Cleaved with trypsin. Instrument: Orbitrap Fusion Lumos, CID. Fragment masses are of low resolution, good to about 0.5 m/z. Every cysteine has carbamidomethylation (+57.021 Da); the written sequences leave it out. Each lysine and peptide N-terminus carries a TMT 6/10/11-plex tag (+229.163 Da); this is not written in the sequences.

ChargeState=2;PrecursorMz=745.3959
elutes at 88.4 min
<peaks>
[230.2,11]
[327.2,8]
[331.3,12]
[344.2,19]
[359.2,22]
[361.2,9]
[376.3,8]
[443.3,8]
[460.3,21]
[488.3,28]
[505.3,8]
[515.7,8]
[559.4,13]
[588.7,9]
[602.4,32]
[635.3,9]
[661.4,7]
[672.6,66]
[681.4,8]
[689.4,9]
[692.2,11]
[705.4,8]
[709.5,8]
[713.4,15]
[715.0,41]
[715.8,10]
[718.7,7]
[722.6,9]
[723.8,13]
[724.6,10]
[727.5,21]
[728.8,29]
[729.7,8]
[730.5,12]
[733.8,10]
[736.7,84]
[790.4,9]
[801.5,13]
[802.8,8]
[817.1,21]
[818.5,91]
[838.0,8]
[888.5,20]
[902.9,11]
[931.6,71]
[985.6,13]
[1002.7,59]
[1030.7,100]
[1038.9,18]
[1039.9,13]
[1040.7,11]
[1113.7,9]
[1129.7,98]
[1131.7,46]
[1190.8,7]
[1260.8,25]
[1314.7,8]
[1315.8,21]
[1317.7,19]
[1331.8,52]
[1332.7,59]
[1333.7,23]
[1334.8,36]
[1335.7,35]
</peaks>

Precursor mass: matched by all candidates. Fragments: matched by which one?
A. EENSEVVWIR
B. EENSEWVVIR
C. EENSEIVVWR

C, EENSEIVVWR.

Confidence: 99%
Ions assigned: 331.3 a1; 344.2 y2-NH3; 359.2 b1; 361.2 y2; 443.3 y3-NH3; 460.3 a2 or y3; 488.3 b2; 559.4 y4; 602.4 b3; 661.4 a4; 672.6 y5; 689.4 b4; 736.7 precursor-H2O++; 790.4 a5; 801.5 y6; 818.5 b5; 888.5 y7; 931.6 b6; 985.6 y8-NH3; 1002.7 y8; 1030.7 b7; 1113.7 y9-H2O; 1129.7 b8; 1131.7 y9; 1315.8 b9